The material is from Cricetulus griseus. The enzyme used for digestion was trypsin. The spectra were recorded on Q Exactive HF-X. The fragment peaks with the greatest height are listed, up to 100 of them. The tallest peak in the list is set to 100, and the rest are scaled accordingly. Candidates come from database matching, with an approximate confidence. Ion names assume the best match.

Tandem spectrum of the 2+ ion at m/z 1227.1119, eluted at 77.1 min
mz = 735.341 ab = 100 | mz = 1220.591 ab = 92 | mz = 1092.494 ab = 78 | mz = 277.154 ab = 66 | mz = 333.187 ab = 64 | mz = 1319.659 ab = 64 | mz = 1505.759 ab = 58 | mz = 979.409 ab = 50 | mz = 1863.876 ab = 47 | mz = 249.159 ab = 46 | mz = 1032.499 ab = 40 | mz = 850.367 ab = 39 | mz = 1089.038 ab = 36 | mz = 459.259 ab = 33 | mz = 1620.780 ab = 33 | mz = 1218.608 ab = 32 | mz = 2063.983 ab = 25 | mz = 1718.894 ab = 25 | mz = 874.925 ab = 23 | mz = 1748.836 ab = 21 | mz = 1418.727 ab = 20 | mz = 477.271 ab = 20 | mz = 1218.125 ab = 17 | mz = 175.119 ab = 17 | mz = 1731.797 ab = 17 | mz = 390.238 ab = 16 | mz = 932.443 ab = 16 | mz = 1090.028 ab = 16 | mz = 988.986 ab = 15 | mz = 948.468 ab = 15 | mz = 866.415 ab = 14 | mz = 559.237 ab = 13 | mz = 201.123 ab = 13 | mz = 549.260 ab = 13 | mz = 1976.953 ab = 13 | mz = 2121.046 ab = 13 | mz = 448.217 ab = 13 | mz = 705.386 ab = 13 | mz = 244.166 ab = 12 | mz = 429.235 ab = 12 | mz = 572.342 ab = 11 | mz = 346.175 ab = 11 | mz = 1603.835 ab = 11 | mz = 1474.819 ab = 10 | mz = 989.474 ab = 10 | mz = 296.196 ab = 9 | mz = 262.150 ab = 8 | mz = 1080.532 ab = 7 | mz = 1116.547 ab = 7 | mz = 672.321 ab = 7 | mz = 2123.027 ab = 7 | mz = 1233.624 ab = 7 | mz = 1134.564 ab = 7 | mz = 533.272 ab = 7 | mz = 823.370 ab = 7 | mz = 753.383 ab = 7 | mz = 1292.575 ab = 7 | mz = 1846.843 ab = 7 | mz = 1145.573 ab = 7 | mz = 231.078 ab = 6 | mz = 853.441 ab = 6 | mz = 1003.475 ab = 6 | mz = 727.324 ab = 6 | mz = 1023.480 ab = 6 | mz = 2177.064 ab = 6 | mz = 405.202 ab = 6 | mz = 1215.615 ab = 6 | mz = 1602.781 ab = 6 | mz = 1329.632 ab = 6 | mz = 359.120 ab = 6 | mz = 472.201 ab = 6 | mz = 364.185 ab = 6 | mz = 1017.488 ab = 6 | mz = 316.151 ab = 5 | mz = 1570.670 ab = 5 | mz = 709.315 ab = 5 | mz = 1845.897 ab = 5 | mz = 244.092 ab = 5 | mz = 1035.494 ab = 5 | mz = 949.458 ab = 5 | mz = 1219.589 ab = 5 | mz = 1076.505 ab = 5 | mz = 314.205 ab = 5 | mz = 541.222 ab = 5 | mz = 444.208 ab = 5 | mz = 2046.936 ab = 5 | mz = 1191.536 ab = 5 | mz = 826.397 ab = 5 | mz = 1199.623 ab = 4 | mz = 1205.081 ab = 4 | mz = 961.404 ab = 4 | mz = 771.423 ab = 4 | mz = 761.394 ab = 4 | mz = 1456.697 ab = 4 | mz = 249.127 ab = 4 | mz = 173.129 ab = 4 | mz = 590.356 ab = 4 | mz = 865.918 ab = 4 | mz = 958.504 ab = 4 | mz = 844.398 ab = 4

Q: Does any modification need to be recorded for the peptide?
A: Yes, deamidation on N15.

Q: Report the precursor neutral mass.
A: Multiplying (m/z − 1.00728) by 2 gives a neutral mass of 2452.209 Da.

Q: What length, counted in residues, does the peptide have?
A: 21 residues in total.

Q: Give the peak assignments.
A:
175.119 → y1
262.150 → y2
333.187 → y3
448.217 → y4
549.260 → y5
735.341 → y6
850.367 → y7
979.409 → y8
1092.494 → y9
1220.591 → y10
1319.659 → y11
1418.727 → y12
1505.759 → y13
753.383 → y13++
1620.780 → y14
1748.836 → y15
874.925 → y15++
1863.876 → y16
932.443 → y16++
1976.953 → y17
988.986 → y17++
2063.983 → y18
1032.499 → y18++
2177.064 → y19
1089.038 → y19++
1145.573 → y20++
277.154 → b2
390.238 → b3
477.271 → b4
590.356 → b5
705.386 → b6
948.468 → b8
1035.494 → b9
1134.564 → b10
1233.624 → b11
1474.819 → b13
1718.894 → b15
2121.046 → b18
961.404 → y8-H2O
1602.781 → y14-H2O
865.918 → y15-H2O++
866.415 → y15-NH3++
1846.843 → y16-NH3
1080.532 → y19-NH3++
459.259 → b4-H2O
572.342 → b5-H2O
1017.488 → b9-H2O
1116.547 → b10-H2O
1215.615 → b11-H2O
249.159 → a2
1218.608 → p-NH3++
173.129 → IS-CO internal
201.123 → IS internal
244.092 → DQ internal
296.196 → IIS-H2O internal
314.205 → IIS internal
316.151 → SLD internal
359.120 → DQD internal
429.235 → ISLD internal
444.208 → SLDQ internal
472.201 → LDQD internal

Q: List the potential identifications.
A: YIISLDQDSVVKLEN[+0.9840]WTDASR
Estimated confidence: confident
Other contenders: none found

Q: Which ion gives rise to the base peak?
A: You are looking at y6 at m/z 735.341, which corresponds to the last 6 residues (WTDASR), charge 1+.

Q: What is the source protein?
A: Prostaglandin F2 receptor negative regulator (Ptgfrn, A0A9J7J584), residues 760 to 780 (not unique: other genes encoding it, 1).

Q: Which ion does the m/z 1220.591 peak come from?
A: m/z: 1220.591 | Ion: y10 | Description: the last 10 residues (KLENWTDASR), charge 1+

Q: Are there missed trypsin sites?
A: n = 1; after K12.